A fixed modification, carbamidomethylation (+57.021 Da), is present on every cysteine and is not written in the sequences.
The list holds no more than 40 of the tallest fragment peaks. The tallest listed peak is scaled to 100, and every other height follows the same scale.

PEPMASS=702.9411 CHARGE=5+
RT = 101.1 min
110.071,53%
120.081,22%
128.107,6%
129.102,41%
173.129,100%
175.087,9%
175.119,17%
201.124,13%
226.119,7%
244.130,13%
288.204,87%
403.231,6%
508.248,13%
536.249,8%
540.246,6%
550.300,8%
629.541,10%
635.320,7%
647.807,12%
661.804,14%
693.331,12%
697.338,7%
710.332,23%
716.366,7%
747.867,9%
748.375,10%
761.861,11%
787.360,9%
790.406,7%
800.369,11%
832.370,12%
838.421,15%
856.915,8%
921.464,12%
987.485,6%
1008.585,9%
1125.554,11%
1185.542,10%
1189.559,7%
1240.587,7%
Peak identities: 173.13: a2, 288.20: y2, 110.07: Imm-H, 710.33: y5, 120.08: Imm-F, 175.12: y1, 838.42: y6, 201.12: b2, 244.13: int(N(deam)K), 508.25: b13^3+, 693.33: b12^2+, 921.46: y7-CH4SO, 832.37: y14^2+, 800.37: y14-CH4SO^2+, 761.86: b13^2+, 1125.55: y9-CH4SO, 550.30: y4, 536.25: int(PTEAH), 635.32: int(PTEAHV), 1189.56: y9, 1240.59: y10-CH4SO, 987.49: b8, 403.23: y3
Possible identities:
* TVN(deam)KVCFHPTEAHVLLSGSQDGFM(ox)KCFDLR [80%]
* something else [20%]
Neutral mass: 3509.669 Da

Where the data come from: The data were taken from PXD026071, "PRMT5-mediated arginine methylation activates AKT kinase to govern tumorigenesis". Organism of origin: Homo sapiens. The study asks whether arginine methylation directly regulates AKT kinase activity and identifies PRMT5-mediated symmetric dimethylation of AKT1 at R391. For mass spectrometry, HA-AKT1 was expressed in HEK293T cells, immunoprecipitated, gel-purified and digested to map the methylation site. Sample details: strain: HEK293T; material: cells; genotype: HA-AKT1 overexpression; time: 48 h post transfection; extract: HA immunoprecipitation, AKT1 gel band. Proteolysis was carried out with trypsin. Which instrument and fragmentation? Orbitrap Fusion Lumos and HCD.